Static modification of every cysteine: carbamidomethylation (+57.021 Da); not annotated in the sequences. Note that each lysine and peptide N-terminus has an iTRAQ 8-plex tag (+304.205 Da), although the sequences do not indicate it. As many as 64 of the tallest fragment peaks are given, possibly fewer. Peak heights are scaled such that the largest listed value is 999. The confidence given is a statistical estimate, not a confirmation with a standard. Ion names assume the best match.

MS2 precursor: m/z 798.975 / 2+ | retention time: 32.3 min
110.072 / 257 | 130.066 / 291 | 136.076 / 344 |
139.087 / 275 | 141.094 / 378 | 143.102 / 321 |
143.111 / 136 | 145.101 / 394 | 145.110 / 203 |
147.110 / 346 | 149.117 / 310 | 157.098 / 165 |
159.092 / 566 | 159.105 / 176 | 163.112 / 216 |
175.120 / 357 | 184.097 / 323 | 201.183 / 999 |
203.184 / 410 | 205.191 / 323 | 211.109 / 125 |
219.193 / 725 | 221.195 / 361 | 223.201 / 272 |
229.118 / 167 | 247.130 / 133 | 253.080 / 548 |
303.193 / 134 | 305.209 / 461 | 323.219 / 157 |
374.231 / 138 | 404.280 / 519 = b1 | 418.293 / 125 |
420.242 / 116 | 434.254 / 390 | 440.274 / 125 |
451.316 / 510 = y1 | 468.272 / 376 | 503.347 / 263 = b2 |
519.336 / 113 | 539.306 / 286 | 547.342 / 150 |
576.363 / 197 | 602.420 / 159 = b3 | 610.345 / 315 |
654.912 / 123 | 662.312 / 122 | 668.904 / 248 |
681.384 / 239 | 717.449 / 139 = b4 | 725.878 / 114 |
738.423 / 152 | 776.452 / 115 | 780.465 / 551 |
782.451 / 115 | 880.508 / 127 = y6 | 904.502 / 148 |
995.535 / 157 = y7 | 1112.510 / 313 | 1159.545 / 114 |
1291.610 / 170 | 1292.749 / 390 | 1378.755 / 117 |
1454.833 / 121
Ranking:
- VVVN(+0.98)DLGGSK [uncertain, 55%]
- something unlisted [uncertain, 45%]
Observed mass: 1595.935 Da

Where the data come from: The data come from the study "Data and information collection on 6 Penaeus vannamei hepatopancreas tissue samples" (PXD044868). The specimen is from Penaeus vannamei. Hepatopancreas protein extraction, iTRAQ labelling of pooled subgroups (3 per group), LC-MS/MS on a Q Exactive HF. Recorded for this sample: material: hepatopancreas; treatment: white spot syndrome virus infection; time: 12 h post infection. Digestion protease: trypsin. Measured on Q Exactive HF.